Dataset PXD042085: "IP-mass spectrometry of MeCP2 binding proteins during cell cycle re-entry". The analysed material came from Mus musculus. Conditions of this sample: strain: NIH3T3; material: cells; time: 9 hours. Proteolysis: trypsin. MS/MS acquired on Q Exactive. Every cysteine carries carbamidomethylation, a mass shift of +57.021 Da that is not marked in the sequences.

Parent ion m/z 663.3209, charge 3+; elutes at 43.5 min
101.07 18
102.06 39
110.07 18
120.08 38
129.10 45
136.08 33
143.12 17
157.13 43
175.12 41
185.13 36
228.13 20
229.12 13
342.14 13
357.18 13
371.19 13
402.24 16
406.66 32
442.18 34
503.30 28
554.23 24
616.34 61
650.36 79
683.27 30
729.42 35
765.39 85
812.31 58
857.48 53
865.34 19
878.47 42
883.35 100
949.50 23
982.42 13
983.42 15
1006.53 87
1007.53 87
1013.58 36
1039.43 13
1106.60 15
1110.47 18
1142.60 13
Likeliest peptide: HSSNQEEAVGALDFTLNR, very high, 99%
Formula: C83H130N26O31
Calculated mass: 1986.9395 Da
Cleavages seen: 12 of 17
Source protein: Protein transport protein Sec16A (Sec16a, E9QAT4)
Location: 1001-1018
Precursor neutral mass: 1986.941 Da
Assigned peaks:
175.12	y1+ +R
402.24	y3+ +LN
503.30	y4+ +T
650.36	y5+ +F
765.39	y6+ +D
878.47	y7+ +L
949.50	y8+ +A
1006.53	y9+ +G
554.23	b5+
683.27	b6+ +E
342.14	b6++
812.31	b7+ +E
406.66	b7++
883.35	b8+ +A
442.18	b8++
982.42	b9+ +V
1039.43	b10+ +G
1110.47	b11+ +A
865.34	b8-H2O+
157.13	int. AL-CO
185.13	int. AL
228.13	int. LN
229.12	int. LD
357.18	int. EAVG
101.07	imm. Q
102.06	imm. E
110.07	imm. H
120.08	imm. F
983.42	b9+ isotope
1007.53	y9+ isotope